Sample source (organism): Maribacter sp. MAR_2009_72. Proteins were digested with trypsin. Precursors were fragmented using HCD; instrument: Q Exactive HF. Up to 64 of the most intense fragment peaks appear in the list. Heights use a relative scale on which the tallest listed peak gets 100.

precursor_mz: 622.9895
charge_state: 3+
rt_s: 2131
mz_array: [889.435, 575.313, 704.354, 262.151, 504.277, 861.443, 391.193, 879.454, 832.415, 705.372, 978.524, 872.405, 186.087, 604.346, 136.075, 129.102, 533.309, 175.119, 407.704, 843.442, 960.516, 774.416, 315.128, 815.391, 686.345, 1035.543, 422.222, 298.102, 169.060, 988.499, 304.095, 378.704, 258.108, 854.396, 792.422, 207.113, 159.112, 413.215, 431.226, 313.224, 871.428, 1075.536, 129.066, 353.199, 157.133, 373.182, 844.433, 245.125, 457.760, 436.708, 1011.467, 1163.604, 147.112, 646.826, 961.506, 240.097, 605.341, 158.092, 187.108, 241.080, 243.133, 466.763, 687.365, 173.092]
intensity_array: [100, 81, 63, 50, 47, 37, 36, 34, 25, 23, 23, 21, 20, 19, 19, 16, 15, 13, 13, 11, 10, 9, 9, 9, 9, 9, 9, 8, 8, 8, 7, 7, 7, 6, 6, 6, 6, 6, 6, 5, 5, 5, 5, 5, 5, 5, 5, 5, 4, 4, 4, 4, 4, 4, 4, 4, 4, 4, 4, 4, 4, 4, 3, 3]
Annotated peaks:
y1 175.119
y2 262.151
y3 391.193
y4 504.277
y5 575.313
y6 704.354
y7 832.415
y8 889.435
y9 988.499
y10 1075.536
b3 313.224
b5 533.309
b6 604.346
b7++ 353.199
b8 792.422
b9 879.454
b10 978.524
b11 1035.543
b12 1163.604
b13++ 646.826
y1-NH3 158.092
y2-NH3 245.125
y3-H2O 373.182
y6-H2O 686.345
y7-NH3 815.391
y7-H2O++ 407.704
y8-H2O 871.428
y8-NH3 872.405
y8-NH3++ 436.708
b8-H2O 774.416
b9-H2O 861.443
b9-H2O++ 431.226
b10-H2O 960.516
b10-NH3 961.506
internal SV-CO 159.112
internal AT 173.092
internal GQ 186.087
internal SV 187.108
internal QE-H2O 240.097
internal LE 243.133
internal QE 258.108
internal GQE 315.128
Y immonium 136.075
Possible identities:
* KALGYATSSVGQEALESR - 99%
Elemental formula: C79H131N23O29 | Monoisotopic mass: 1865.9483 Da | Precursor error: -0.9 ppm | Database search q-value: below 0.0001